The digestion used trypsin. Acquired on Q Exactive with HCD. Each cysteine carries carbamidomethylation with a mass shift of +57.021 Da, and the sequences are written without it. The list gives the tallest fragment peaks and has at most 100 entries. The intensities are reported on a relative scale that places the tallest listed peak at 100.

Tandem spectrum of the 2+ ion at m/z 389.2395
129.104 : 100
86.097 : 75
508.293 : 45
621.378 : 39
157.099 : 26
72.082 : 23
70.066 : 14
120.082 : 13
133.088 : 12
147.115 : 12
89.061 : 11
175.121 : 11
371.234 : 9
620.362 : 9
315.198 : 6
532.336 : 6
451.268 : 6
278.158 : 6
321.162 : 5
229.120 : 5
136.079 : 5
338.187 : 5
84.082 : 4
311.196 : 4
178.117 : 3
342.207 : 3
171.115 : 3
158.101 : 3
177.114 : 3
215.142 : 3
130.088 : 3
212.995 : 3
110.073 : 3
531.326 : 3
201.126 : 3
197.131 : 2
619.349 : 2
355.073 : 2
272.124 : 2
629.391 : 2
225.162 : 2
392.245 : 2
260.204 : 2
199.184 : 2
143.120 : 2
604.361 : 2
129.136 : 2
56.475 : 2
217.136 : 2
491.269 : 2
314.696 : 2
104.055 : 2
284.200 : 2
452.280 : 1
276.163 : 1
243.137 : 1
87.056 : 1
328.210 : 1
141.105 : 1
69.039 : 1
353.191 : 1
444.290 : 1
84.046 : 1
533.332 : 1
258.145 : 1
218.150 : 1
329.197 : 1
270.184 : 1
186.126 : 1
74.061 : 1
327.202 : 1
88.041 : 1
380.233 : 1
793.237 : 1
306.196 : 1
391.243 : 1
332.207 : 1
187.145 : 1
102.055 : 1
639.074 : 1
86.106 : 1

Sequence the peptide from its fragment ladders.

The precursor, m/z 389.2395 with charge state 2+, has neutral mass 776.464 Da.

y fragments, read from the C-terminus, starting with one water and one proton (19.018):
y1 175.121: +156.103 = R
y2 338.187: +163.066 = Y
y3 451.268: +113.081 = L/I
y4 508.293: +57.025 = G
y5 621.378: +113.085 = L/I
Interval from the last y ion to the full peptide (MH+): 156.09 = maybe R, or G + V; order not shown

Stepping through the b ions from the N-terminus, beginning from a proton (1.007):
b 157.099: +156.092 = maybe R, or G + V; order not shown
b 270.184: +113.085 = L/I
b 327.202: +57.018 = G
From the last b ion up to MH+ less water: 432.26 = an unassigned stretch

These singly charged ions give only part of the sequence: <156.092>LGLYR. Leu and Ile weigh the same, so both are written L.

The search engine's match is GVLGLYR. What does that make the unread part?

Gap 156.092 -> GV (156.090)
Its calculated mass is 776.454 Da, and the precursor gives 776.464.

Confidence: good
What each peak is: 72.082 [immonium V]; 86.097 [immonium L/I]; 129.104 [a2]; 136.079 [immonium Y]; 143.120 [internal LG-28]; 157.099 [b2]; 158.101 [b2 isotope]; 171.115 [internal LG]; 175.121 [y1]; 270.184 [b3]; 284.200 [internal LGL]; 311.196 [y5^2]; 321.162 [y2-17]; 327.202 [b4]; 338.187 [y2]; 380.233 [p-18^2]; 451.268 [y3]; 491.269 [y4-17]; 508.293 [y4]; 604.361 [y5-17]; 621.378 [y5]